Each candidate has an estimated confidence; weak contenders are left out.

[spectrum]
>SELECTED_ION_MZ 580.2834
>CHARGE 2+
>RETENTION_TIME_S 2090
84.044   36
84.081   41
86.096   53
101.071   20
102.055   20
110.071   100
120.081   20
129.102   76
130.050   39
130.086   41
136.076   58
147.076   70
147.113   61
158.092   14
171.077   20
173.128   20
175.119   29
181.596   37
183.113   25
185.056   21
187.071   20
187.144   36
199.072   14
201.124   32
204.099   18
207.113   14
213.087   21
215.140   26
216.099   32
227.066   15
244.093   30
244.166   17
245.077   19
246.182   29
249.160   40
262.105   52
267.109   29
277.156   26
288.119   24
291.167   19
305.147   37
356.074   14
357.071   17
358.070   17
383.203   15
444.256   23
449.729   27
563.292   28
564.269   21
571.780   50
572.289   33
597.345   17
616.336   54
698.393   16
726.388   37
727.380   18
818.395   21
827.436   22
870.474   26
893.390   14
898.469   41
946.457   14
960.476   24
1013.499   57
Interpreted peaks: 147.076 y1 +Q; 262.105 y2 +D; 383.203 b3 +RPE; 597.345 b5 +LT; 726.388 b6 +E; 827.436 b7 +T; 898.469 b8 +A; 449.729 b8++; 1013.499 b9 +D; 130.050 y1-NH3; 244.093 y2-H2O; 245.077 y2-NH3; 870.474 a8; 571.780 parent-NH3++; 288.119 int(TAD); 84.044 immonium E-H2O; 86.096 immonium L/I; 101.071 immonium Q; 102.055 immonium E
Best match: RPELTETADQ (confidence 0.99)
PTMs: none; Elemental formula: C47H78N14O20; Theoretical neutral mass: 1158.5517 Da; Intensity explained: 33%; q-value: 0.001; Peptide ends: one end was not made by the enzyme; Residues the ladder does not order: R1-E3, L4-T5

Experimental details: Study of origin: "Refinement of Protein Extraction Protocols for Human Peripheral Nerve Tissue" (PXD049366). The sample was sourced from Homo sapiens. Experimental condition: material: sural nerve tissue, fresh frozen; extract: RIPA buffer then 8 M urea, Bullet Blender; dose: 10000 µg tissue. Proteins were proteolysed with trypsin. The fragmentation method was HCD, and the measurements were made on Orbitrap Eclipse.